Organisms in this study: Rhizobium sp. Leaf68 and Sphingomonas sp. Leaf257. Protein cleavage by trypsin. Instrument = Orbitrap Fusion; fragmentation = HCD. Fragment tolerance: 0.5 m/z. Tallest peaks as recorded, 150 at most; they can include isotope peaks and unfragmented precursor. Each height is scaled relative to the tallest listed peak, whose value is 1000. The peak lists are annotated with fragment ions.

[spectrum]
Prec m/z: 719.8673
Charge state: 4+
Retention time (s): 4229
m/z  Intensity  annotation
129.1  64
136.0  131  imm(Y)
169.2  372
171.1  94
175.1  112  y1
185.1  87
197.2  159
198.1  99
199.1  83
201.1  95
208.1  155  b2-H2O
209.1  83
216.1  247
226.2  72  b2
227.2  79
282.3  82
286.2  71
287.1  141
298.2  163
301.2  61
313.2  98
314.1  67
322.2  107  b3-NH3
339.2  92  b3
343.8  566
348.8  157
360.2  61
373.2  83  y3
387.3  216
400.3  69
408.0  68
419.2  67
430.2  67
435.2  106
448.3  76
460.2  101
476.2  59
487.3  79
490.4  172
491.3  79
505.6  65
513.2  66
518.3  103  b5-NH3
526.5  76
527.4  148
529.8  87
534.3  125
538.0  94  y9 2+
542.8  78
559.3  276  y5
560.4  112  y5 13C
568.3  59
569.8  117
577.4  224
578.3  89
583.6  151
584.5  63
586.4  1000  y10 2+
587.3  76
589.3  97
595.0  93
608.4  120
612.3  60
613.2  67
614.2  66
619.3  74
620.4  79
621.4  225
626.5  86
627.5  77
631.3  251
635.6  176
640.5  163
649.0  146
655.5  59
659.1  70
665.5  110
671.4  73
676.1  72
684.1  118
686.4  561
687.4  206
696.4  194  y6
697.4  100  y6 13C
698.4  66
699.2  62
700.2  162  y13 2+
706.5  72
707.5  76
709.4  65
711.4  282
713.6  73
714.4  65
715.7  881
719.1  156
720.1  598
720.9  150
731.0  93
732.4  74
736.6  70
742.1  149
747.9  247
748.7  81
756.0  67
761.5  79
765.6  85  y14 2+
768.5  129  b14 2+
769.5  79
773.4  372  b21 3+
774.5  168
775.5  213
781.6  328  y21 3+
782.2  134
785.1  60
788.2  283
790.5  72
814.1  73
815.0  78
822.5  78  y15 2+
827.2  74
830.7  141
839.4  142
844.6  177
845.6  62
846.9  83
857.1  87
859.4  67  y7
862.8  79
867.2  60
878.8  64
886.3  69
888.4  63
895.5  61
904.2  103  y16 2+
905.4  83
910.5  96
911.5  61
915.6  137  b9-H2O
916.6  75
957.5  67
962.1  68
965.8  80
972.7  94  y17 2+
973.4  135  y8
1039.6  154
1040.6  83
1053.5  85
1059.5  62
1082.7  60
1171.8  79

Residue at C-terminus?
R, that is, arginine.

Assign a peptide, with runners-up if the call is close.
{"QPLPVTPTVHYNMGGIPTNYHGEVVR": "99%"}